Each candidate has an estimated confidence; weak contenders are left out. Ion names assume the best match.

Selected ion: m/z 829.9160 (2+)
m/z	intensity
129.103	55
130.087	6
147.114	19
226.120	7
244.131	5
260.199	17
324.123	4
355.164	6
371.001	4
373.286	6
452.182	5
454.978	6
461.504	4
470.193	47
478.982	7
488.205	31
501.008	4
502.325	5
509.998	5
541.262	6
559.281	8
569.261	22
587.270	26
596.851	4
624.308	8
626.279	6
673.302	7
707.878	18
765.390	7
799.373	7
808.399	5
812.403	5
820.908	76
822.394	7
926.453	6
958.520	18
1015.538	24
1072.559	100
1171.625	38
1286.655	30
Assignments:
147.114 y(1)
260.199 y(2)
373.286 y(3)
502.325 y(4)
958.520 y(8)
1015.538 y(9)
1072.559 y(10)
1171.625 y(11)
1286.655 y(12)
707.878 y(13)^2
765.390 y(14)^2
488.205 b(4)
587.270 b(5)
129.103 y(1)-H2O
130.087 y(1)-NH3
355.164 b(3)-H2O
470.193 b(4)-H2O
569.261 b(5)-H2O
626.279 b(6)-H2O
820.908 prec-H2O^2
244.131 int DK
Sequences that fit: {"EDKDVGGPTEEELLK": "almost certain, 99%"}
Mods: none; Mass error: +7.7 ppm; Matched intensity: 84%; Taxon: Homo sapiens

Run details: Derived from Homo sapiens. Fragmentation = HCD.